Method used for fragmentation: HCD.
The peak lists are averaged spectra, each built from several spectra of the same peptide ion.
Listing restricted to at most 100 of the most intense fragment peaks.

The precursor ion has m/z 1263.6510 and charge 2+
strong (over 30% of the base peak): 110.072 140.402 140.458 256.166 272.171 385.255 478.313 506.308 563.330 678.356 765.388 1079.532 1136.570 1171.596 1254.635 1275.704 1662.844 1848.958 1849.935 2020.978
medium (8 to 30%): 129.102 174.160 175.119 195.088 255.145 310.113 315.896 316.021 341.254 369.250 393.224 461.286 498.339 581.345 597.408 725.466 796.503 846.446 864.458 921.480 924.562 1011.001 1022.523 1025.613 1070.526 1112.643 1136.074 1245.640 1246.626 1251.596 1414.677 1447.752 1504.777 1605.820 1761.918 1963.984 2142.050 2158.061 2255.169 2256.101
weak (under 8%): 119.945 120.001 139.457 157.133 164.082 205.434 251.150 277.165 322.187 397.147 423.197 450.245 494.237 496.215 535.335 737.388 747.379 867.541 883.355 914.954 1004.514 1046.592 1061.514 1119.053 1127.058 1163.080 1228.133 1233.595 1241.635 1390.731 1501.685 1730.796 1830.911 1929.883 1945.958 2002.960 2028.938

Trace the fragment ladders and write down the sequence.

The 2+ precursor at m/z 1263.6510 corresponds to a neutral mass of 2525.287 Da.

With water plus a proton (19.018) as the starting point, the y ladder from the C-terminus reads:
y1 175.119: +156.101 = R
y2 272.171: +97.052 = P
y3 385.255: +113.084 = L/I
y4 498.339: +113.084 = L/I
y5 597.408: +99.069 = V
y6 725.466: +128.058 = Q
y7 796.503: +71.037 = A
y8 867.541: +71.038 = A
y9 924.562: +57.021 = G
y10 1025.613: +101.051 = T
y11 1112.643: +87.030 = S
y12 1275.704: +163.061 = Y
y13 1390.731: +115.027 = D
y14 1447.752: +57.021 = G
y15 1504.777: +57.025 = G
y16 1605.820: +101.043 = T
y17 1662.844: +57.024 = G
y18 1761.918: +99.074 = V
y19 1848.958: +87.040 = S
y20 1963.984: +115.026 = tentatively D
y22 2158.061: +194.077 = tentatively G + H, order unknown
Delta (MH+ - last y): 368.23 = a gap, not read here

b ions: N-terminus first, starting mass one proton (1.007):
b(n) 256.166: +255.159 = tentatively R + V, order unknown
b(n) 369.250: +113.084 = L/I
b(n) 506.308: +137.058 = H
b(n) 563.330: +57.022 = G
b(n) 678.356: +115.026 = tentatively D
b(n) 765.388: +87.032 = S
b(n) 864.458: +99.070 = V
b(n) 921.480: +57.022 = G
b(n) 1022.523: +101.043 = T
b(n) 1136.570: +114.047 = tentatively N, or G + G
b(n) 1251.596: +115.026 = D
b(n) 1501.685: +250.089 = tentatively C + F, or S + Y, order unknown
b(n) 1730.796: +229.111 = tentatively Q + T, order unknown
b(n) 1929.883: +199.087 = tentatively A + Q, order unknown
b(n) 2142.050: +212.167 = tentatively L/I + V, order unknown
Last b -> MH+ - H2O (whole peptide): 366.23 = a gap, not read here

What the steps support is [gap 255.159]LHG[gap 115.026]SVGTGGDYSTGAAQVLLPR; they leave the rest open. L = Leu or Ile.

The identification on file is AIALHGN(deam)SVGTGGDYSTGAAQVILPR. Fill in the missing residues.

255.159 Da is AIA, whose residues add up to 255.158.
115.026 Da is N(deam), whose residues add up to 115.027.
Whole peptide: calculated 2525.287 Da, measured 2525.287.

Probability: 0.99
Fragment ions: 110.07 immonium H | 157.13 a2 | 175.12 y1 | 195.09 internal-HG | 251.15 internal-LH | 255.15 y2-NH3 | 256.17 b3 | 272.17 y2 | 310.11 internal-HGN(deam) | 322.19 internal-ALH | 341.25 a4 | 369.25 b4 | 385.26 y3 | 397.15 internal-HGN(deam)S | 423.20 internal-LHGN(deam) | 478.31 a5 | 498.34 y4 | 506.31 b5 | 535.34 a6 | 563.33 b6 | 597.41 y5 | 678.36 b7 | 725.47 y6 | 737.39 a8 | 747.38 b8-H2O | 765.39 b8 | 796.50 y7 | 846.45 b9-H2O | 864.46 b9 | 867.54 y8 | 921.48 b10 | 924.56 y9 | 1004.51 b11-H2O | 1011.00 y21²⁺ | 1022.52 b11 | 1025.61 y10 | 1070.53 y22-H2O²⁺ | 1112.64 y11 | 1119.05 b24-H2O²⁺ | 1127.06 y23-H2O²⁺ | 1136.07 y23²⁺ | 1136.57 b13 | 1163.08 y24-NH3²⁺ | 1171.60 y24²⁺ | 1228.13 y25²⁺ | 1233.60 b14-H2O | 1251.60 b14 | 1254.64 precursor-H2O²⁺ | 1275.70 y12 | 1390.73 y13 | 1447.75 y14 | 1501.69 b16 | 1504.78 y15 | 1605.82 y16 | 1662.84 y17 | 1730.80 b19 | 1761.92 y18 | 1848.96 y19 | 1849.94 y19 M+1 | 1929.88 b21 | 1945.96 y20-H2O | 1963.98 y20 | 2020.98 y21 | 2142.05 b23 | 2158.06 y22